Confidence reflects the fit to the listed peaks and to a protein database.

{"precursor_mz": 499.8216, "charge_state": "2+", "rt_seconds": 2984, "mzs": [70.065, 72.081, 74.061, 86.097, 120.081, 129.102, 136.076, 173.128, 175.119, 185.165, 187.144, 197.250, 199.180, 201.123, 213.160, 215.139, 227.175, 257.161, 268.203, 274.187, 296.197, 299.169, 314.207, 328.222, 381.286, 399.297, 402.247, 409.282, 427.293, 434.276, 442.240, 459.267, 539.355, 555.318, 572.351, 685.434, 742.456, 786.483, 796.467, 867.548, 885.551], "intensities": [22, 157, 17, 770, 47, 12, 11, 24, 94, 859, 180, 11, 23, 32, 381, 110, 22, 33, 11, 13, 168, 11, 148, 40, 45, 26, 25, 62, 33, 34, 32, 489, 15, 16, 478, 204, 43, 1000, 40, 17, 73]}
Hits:
1. IVTLLGQVR: 99%
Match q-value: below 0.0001; Source protein: Myosin type II heavy chain (SMACR_01243, A0A8S8ZIF4); Location: 2072-2080; Organism: Sordaria macrospora; Residues the ladder does not order: none
Assignments: 175.119 [y(1)], 274.187 [y(2)], 402.247 [y(3)], 459.267 [y(4)], 572.351 [y(5)], 685.434 [y(6)], 786.483 [y(7)], 885.551 [y(8)], 213.160 [b(2)], 314.207 [b(3)], 427.293 [b(4)], 257.161 [y(2)-17], 442.240 [y(4)-17], 867.548 [y(8)-18], 434.276 [y(8)-18^2], 296.197 [b(3)-18], 409.282 [b(4)-18], 185.165 [a(2)], 399.297 [a(4)], 173.128 [int VT-28], 187.144 [int TL-28], 199.180 [int LL-28], 201.123 [int VT], 215.139 [int TL], 227.175 [int LL], 299.169 [int LGQ], 328.222 [int TLL], 72.081 [imm. V], 74.061 [imm. T], 86.097 [imm. L/I]

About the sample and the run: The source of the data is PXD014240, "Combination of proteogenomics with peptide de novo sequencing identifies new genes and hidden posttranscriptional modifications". organism=Sordaria macrospora. The sample: strain: R19027 (wild type); genotype: wild type; genome: PRJNA391581; material: mycelium; time: 7 days; medium: BMM liquid medium; method: trypsin digestion, pH 8. Digestion protease: trypsin.